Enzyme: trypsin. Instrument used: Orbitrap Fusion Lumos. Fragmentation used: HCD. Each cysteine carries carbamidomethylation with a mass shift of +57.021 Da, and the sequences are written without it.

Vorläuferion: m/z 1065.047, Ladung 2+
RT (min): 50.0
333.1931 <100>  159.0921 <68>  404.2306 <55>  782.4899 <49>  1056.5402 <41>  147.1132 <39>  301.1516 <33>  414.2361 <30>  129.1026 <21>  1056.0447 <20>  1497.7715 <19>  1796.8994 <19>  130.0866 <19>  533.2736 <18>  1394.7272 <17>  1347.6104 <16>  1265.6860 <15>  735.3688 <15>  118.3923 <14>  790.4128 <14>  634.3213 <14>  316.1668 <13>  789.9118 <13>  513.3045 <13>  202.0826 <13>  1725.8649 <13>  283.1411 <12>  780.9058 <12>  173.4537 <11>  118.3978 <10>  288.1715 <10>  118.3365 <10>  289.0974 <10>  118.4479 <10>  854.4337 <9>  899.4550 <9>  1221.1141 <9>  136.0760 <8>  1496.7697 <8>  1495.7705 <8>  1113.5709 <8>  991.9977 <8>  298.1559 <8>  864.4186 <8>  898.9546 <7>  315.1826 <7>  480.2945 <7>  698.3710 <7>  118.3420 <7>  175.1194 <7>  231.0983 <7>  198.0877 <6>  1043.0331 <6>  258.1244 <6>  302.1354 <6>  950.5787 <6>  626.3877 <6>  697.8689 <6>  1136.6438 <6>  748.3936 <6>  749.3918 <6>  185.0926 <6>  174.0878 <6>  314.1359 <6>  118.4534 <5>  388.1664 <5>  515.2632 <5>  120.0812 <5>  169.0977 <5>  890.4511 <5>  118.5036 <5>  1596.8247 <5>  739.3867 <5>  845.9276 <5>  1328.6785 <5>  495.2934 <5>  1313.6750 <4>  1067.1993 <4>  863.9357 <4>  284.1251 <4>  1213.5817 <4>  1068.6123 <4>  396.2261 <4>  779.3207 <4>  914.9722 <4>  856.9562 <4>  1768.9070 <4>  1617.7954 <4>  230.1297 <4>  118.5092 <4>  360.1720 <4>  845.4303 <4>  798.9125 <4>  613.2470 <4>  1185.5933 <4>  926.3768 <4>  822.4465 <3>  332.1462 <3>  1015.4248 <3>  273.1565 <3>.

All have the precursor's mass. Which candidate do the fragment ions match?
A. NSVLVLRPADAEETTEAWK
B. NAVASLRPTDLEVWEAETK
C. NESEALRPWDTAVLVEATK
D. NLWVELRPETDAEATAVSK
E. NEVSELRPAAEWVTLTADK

Candidate A.

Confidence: very strong, 99%
Ions assigned:
y2: 333.1931
W immonium: 159.0921
y3: 404.2306
b7: 782.4899
precursor-NH3²⁺: 1056.5402
y1: 147.1132
b3: 301.1516
b4: 414.2361
y1-H2O: 129.1026
precursor-H2O²⁺: 1056.0447
b17: 1796.8994
y1-NH3: 130.0866
y4: 533.2736
b13: 1394.7272
y12: 1347.6104
b12: 1265.6860
y6: 735.3688
b15-H2O²⁺ M+1: 790.4128
y5: 634.3213
y2-NH3: 316.1668
b15-H2O²⁺: 789.9118
b5: 513.3045
b2: 202.0826
b16: 1725.8649
b3-H2O: 283.1411
b16-H2O²⁺: 854.4337
b17²⁺ M+1: 899.4550
b14 M+1: 1496.7697
b14: 1495.7705
b18²⁺: 991.9977
y7: 864.4186
b17²⁺: 898.9546
y2-H2O: 315.1826
b13²⁺ M+1: 698.3710
int. ET: 231.0983
int. AW: 258.1244
int. TEA: 302.1354
b9: 950.5787
b6: 626.3877
b13²⁺: 697.8689
b11: 1136.6438
b14²⁺: 748.3936
a2: 174.0878
int. ETT-H2O: 314.1359
y4-H2O: 515.2632
int. PA: 169.0977
b17-NH3²⁺: 890.4511
b15: 1596.8247
b14-H2O²⁺: 739.3867
b5-H2O: 495.2934
b3-NH3: 284.1251
b4-H2O: 396.2261
y16²⁺: 914.9722
a17: 1768.9070
int. AW-CO: 230.1297
b15²⁺: 798.9125
int. PADAEE: 613.2470
int. ETT: 332.1462
a3: 273.1565